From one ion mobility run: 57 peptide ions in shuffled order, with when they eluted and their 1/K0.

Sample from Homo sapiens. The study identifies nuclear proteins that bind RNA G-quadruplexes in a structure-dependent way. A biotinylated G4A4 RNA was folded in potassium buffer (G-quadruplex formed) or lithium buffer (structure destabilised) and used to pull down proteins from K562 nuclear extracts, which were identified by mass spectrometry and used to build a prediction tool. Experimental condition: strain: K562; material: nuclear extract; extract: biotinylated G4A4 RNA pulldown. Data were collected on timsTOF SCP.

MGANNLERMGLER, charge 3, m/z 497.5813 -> 1/K0 0.781, RT 21.1 min
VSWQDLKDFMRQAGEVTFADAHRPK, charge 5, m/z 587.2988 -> 1/K0 0.785, RT 38.5 min
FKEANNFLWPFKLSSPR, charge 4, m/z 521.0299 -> 1/K0 0.808, RT 34.0 min
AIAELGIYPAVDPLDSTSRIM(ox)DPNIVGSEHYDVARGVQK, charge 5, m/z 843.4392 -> 1/K0 1.049, RT 32.4 min
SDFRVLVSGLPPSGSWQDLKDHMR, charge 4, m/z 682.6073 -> 1/K0 0.931, RT 32.7 min
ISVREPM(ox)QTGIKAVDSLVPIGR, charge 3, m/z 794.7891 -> 1/K0 1.022, RT 28.2 min
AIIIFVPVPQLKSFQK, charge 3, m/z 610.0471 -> 1/K0 0.894, RT 38.4 min
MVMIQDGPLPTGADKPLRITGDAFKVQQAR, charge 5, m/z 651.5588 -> 1/K0 0.927, RT 28.9 min
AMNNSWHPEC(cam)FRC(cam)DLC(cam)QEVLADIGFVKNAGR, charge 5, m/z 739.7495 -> 1/K0 1.000, RT 41.9 min
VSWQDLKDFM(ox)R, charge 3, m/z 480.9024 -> 1/K0 0.733, RT 28.9 min
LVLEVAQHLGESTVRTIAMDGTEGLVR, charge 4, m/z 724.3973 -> 1/K0 0.936, RT 41.3 min
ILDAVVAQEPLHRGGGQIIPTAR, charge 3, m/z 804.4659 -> 1/K0 1.006, RT 24.8 min
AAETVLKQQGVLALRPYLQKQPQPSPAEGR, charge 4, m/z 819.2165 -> 1/K0 1.018, RT 25.7 min
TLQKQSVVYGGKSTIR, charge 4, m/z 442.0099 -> 1/K0 0.816, RT 12.6 min
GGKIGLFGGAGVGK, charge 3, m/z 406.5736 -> 1/K0 0.740, RT 20.9 min
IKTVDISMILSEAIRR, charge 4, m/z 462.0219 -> 1/K0 0.778, RT 38.0 min
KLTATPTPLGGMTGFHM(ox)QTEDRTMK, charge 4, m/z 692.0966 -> 1/K0 0.938, RT 20.4 min
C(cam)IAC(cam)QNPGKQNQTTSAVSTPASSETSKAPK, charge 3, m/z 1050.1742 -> 1/K0 1.024, RT 12.6 min
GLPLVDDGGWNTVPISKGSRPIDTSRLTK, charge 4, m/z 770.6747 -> 1/K0 0.965, RT 28.9 min
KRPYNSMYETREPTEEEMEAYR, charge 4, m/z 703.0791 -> 1/K0 0.895, RT 18.8 min
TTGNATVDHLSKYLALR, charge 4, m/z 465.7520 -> 1/K0 0.764, RT 28.4 min
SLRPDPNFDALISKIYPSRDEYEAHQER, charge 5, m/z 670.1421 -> 1/K0 0.916, RT 31.4 min
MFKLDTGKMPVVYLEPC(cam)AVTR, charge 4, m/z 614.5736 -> 1/K0 0.816, RT 32.7 min
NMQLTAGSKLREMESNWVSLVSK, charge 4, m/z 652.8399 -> 1/K0 0.867, RT 37.8 min
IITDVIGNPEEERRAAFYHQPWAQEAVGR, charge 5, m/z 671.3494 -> 1/K0 0.919, RT 28.5 min
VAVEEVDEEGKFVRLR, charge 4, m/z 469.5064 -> 1/K0 0.758, RT 21.8 min
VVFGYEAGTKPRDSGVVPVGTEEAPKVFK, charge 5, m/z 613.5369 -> 1/K0 0.927, RT 24.2 min
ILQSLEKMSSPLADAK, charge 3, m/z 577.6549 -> 1/K0 0.808, RT 26.1 min
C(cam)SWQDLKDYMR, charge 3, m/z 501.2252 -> 1/K0 0.784, RT 29.1 min
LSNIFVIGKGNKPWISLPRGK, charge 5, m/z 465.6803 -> 1/K0 0.828, RT 29.7 min
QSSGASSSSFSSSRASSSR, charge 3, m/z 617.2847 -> 1/K0 0.890, RT 8.6 min
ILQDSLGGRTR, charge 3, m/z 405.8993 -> 1/K0 0.725, RT 13.8 min
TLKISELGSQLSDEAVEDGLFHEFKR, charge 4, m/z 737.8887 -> 1/K0 0.939, RT 37.0 min
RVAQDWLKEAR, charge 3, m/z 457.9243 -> 1/K0 0.792, RT 17.5 min
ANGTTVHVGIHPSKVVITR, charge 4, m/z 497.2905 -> 1/K0 0.825, RT 15.8 min
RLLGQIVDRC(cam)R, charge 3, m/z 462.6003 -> 1/K0 0.769, RT 16.4 min
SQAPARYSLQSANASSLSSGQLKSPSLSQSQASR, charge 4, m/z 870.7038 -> 1/K0 1.037, RT 21.3 min
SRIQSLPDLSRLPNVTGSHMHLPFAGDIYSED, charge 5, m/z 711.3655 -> 1/K0 0.974, RT 36.2 min
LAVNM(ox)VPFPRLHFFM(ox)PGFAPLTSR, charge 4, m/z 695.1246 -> 1/K0 0.915, RT 38.9 min
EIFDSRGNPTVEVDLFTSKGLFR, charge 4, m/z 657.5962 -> 1/K0 0.915, RT 37.2 min
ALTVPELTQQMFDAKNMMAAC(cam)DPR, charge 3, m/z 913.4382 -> 1/K0 1.064, RT 39.7 min
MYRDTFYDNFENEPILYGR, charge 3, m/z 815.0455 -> 1/K0 0.918, RT 33.7 min
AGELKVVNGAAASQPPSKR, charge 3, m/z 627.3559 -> 1/K0 0.925, RT 12.5 min
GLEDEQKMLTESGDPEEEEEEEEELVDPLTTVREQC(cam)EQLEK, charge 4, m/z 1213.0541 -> 1/K0 0.974, RT 37.6 min
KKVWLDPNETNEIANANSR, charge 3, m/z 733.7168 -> 1/K0 0.906, RT 19.8 min
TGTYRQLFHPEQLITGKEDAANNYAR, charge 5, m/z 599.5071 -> 1/K0 0.881, RT 25.4 min
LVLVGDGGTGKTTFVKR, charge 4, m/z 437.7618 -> 1/K0 0.773, RT 18.6 min
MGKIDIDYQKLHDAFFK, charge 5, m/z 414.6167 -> 1/K0 0.763, RT 31.6 min
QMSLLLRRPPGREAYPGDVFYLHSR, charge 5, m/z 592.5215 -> 1/K0 0.885, RT 26.9 min
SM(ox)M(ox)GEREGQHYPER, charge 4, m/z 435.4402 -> 1/K0 0.740, RT 7.2 min
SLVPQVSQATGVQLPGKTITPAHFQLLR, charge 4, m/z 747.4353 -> 1/K0 0.998, RT 32.1 min
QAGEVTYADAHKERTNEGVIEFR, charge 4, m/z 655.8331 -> 1/K0 0.905, RT 17.8 min
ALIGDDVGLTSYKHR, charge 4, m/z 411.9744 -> 1/K0 0.723, RT 20.3 min
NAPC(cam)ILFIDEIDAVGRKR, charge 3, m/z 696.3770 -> 1/K0 0.882, RT 35.4 min
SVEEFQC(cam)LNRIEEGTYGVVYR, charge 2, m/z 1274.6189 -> 1/K0 1.308, RT 33.7 min
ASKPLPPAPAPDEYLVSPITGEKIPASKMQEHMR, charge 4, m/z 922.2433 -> 1/K0 1.086, RT 25.0 min
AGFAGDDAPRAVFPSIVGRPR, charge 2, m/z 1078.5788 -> 1/K0 1.240, RT 26.3 min